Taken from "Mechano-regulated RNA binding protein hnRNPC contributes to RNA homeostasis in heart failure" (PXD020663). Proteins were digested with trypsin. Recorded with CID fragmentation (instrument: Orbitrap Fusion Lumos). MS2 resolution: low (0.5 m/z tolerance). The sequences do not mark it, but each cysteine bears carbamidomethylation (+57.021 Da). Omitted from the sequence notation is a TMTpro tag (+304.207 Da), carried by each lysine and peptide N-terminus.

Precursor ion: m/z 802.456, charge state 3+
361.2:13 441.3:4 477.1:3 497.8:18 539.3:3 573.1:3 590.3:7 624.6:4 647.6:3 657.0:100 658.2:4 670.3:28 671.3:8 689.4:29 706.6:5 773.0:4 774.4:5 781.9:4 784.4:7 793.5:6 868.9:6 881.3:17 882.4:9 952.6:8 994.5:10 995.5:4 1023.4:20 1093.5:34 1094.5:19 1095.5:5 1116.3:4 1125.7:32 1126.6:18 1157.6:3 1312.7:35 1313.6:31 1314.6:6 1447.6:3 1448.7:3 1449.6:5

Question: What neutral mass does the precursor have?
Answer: 2404.346 Da, where the mass equals 3 times (m/z − 1.00728).

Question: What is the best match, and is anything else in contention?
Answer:
#1 SFMPNLVPPKIPDGER	almost certain

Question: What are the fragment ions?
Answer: 361.2 -> y3, 573.1 -> y5, 1312.7 -> y9, 657.0 -> y9²⁺, 706.6 -> y10²⁺, 868.9 -> y13²⁺, 539.3 -> b2, 670.3 -> b3, 881.3 -> b5, 994.5 -> b6, 497.8 -> b6²⁺, 1093.5 -> b7, 1023.4 -> b13²⁺, 1116.3 -> b15²⁺, 671.3 -> b3+i, 882.4 -> b5+i, 995.5 -> b6+i, 1094.5 -> b7+i, 1313.6 -> y9+i

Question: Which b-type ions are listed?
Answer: b2, b3, b5, b6, b7, b13 and b15.

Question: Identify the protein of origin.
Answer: Troponin T, cardiac muscle (TNNT2, P45379), residues 79 to 94.